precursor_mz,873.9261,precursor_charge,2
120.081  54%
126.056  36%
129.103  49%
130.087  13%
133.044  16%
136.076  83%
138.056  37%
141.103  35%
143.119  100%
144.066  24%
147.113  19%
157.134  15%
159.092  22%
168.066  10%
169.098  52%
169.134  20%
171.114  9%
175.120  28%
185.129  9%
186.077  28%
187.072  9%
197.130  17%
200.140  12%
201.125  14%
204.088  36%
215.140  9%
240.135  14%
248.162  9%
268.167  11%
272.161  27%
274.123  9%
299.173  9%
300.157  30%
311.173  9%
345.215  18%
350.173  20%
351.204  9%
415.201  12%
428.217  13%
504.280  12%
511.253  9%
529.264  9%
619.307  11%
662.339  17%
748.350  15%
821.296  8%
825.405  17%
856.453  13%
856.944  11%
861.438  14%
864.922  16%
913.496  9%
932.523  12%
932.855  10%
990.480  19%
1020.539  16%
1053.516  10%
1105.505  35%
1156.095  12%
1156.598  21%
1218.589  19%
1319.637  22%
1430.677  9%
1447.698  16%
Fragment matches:
175.120	y1
504.280	y4
619.307	y5
748.350	y6
861.438	y7
990.480	y8
1105.505	y9
1218.589	y10
1319.637	y11
1447.698	y12
171.114	b1
300.157	b2
428.217	b3
529.264	b4
1430.677	y12-NH3
511.253	b4-H2O
143.119	a1
272.161	a2
864.922	p-H2O^2
Likeliest peptide: [Carbamidomethyl]-LEQTLDELEDSLER
Chance of being right: 85%
Modifications: carbamidomethylation on the N-terminus
Calculated monoisotopic mass: 1745.8319 Da
Error: +3.3 ppm
Bonds covered: 11 of 13
Order not shown by the fragments: S11-E13

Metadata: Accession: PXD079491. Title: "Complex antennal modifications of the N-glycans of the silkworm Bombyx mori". In terms of species, the sample is from Bombyx mori. Proteins were proteolysed with trypsin. The instrument was Q Exactive HF, and the fragmentation method was HCD.